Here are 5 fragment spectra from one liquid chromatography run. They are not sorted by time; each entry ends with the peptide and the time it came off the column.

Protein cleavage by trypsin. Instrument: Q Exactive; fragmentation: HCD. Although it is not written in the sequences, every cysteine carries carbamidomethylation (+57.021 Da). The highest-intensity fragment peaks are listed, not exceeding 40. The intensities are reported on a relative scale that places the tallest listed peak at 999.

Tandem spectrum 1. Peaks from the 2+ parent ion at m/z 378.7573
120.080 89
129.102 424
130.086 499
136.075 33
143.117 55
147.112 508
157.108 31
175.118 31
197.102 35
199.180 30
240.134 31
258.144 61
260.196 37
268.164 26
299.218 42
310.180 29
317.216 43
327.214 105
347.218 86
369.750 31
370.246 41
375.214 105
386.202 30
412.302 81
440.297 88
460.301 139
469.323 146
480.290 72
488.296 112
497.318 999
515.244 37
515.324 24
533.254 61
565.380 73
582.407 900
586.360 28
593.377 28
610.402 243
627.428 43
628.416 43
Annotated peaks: 147.112 y1; 260.196 y2; 317.216 y3; 327.214 b3; 440.297 b4; 497.318 b5; 610.402 b6; 129.102 y1-H2O; 130.086 y1-NH3; 197.102 b2-NH3; 480.290 b5-NH3; 593.377 b6-NH3; 299.218 a3; 412.302 a4; 469.323 a5; 582.407 a6; 369.750 precursor-H2O^2; 370.246 precursor-NH3^2
Candidate peptides:
1) RGLLGIK	95%
RT (min): 50.0

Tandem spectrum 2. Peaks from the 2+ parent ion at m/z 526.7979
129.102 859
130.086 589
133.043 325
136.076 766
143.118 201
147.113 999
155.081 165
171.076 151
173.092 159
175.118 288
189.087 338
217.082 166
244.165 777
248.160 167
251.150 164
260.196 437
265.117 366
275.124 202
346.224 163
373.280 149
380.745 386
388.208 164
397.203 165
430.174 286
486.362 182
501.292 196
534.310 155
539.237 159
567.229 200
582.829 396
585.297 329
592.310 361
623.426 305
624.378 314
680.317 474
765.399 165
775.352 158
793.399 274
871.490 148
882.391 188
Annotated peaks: 147.113 y1; 260.196 y2; 373.280 y3; 486.362 y4; 623.426 y5; 380.745 y6^2; 430.174 b3; 567.229 b4; 680.317 b5; 793.399 b6; 397.203 b6^2; 129.102 y1-H2O; 130.086 y1-NH3; 265.117 a2; 539.237 a4; 765.399 a6; 251.150 int HL; 275.124 int HH; 388.208 int HHL; 501.292 int HHLL; 136.076 immonium Y
Candidate peptides:
1) YEHHLLLK	99%
RT (min): 39.6

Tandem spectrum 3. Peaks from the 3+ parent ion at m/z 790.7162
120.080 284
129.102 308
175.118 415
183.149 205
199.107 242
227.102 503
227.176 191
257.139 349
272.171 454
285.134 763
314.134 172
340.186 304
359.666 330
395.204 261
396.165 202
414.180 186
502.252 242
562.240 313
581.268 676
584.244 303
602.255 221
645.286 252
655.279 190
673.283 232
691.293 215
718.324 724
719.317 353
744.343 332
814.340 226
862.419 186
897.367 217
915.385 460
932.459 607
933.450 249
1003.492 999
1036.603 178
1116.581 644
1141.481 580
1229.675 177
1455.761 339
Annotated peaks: 175.118 y1; 395.204 y3; 581.268 y5; 718.324 y6; 359.666 y6^2; 932.459 y8; 1003.492 y9; 502.252 y9^2; 1116.581 y10; 1229.675 y11; 1455.761 y13; 285.134 b2; 414.180 b3; 602.255 b5; 814.340 b7; 915.385 b8; 1141.481 b10; 396.165 b3-H2O; 584.244 b5-H2O; 897.367 b8-H2O; 562.240 b10-H2O^2; 257.139 a2; 199.107 int TP; 227.102 int PE; 227.176 int II; 314.134 int TPD; 340.186 int PEI; 120.080 immonium F
Candidate peptides:
1) HFESTPDTPEIIATIHGEGYR	99%
RT (min): 88.1

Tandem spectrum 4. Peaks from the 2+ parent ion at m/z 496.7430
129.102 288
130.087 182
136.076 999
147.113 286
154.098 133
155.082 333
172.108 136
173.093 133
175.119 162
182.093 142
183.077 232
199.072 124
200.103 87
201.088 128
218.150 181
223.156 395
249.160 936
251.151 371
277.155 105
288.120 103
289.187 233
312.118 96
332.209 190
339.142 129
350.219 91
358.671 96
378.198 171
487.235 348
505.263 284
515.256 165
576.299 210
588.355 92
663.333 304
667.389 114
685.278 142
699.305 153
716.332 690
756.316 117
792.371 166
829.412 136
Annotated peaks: 147.113 y1; 378.198 y4; 515.256 y5; 716.332 y7; 358.671 y7^2; 829.412 y8; 277.155 b2; 129.102 y1-H2O; 130.087 y1-NH3; 699.305 y7-NH3; 249.160 a2; 339.142 int SNH; 136.076 immonium Y
Candidate peptides:
1) YISNHSSGK	95%
RT (min): 17.9

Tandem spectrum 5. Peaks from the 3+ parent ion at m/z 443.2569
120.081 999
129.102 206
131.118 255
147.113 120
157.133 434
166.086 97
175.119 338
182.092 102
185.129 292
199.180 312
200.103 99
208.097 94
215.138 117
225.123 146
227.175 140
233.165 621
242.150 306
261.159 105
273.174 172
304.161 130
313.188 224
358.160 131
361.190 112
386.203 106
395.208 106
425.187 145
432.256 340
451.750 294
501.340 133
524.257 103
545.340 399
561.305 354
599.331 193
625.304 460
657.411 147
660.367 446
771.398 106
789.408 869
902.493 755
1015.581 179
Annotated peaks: 175.119 y1; 304.161 y2; 432.256 y3; 545.340 y4; 273.174 y4^2; 660.367 y5; 789.408 y6; 395.208 y6^2; 902.493 y7; 451.750 y7^2; 1015.581 y8; 242.150 b2; 313.188 b3; 771.398 y6-H2O; 386.203 y6-H2O^2; 599.331 y10-NH3^2; 225.123 b2-NH3; 157.133 int AI-CO; 185.129 int AI; 199.180 int II-CO; 200.103 int QA; 227.175 int II; 358.160 int IED
Candidate peptides:
1) IQAIIEDIKER	99%
RT (min): 71.0